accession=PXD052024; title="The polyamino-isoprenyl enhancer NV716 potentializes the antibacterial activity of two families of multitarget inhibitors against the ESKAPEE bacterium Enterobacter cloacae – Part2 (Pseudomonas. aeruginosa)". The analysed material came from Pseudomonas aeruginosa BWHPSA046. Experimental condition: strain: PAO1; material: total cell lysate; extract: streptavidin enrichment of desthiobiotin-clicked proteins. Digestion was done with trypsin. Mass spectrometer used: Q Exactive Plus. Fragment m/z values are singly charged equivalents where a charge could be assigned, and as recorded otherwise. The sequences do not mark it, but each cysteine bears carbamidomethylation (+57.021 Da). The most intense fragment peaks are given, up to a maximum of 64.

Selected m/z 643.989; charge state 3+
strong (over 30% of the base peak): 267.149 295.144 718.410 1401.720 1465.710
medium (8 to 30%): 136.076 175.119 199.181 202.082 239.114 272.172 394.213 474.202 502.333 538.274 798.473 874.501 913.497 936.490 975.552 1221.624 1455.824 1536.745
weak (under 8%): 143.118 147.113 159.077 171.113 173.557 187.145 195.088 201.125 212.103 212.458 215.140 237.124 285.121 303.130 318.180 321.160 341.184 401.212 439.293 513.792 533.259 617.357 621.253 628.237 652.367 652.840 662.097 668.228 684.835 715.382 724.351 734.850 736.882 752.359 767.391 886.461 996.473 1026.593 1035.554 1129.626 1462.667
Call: FFVAPM(ox)GEVGEVLHEPR, 0.99
Modified residues: oxidation on M6 | Intensity explained: 53% | Cleavages seen: 11 of 16 | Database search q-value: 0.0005 | Taxon: Pseudomonas aeruginosa | Measured neutral mass: 1928.945 Da | Order not shown by the fragments: G7-E8, G10-L13
Ion assignments: 175.12 y1; 272.17 y2; 401.21 y3; 538.27 y4; 936.49 y8; 1035.55 y9; 1221.62 y11; 684.84 y12++; 1465.71 y13; 1536.75 y14; 295.14 b2; 394.21 b3; 1401.72 y13-CH4SO; 724.35 y13-H2O++; 267.15 a2; 143.12 int. VA-CO; 171.11 int. VA; 318.18 int. FVA